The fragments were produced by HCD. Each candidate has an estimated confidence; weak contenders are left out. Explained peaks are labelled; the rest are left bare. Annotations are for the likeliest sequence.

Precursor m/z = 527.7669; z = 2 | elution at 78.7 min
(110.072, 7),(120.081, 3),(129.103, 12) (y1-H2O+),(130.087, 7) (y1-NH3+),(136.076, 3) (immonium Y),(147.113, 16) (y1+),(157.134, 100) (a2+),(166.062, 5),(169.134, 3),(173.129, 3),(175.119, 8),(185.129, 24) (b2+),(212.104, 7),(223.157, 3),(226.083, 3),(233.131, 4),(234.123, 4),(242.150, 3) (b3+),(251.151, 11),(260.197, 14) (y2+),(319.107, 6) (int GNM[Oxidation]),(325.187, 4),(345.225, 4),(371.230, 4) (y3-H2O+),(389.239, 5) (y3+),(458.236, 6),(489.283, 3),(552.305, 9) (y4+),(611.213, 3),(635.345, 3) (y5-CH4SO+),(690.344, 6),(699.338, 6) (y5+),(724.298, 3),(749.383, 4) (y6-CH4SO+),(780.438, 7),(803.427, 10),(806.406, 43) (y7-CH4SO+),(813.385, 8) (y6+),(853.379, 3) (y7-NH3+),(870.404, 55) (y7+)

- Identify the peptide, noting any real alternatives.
  ALGNM[Oxidation]YELK
Confidence in the match: very high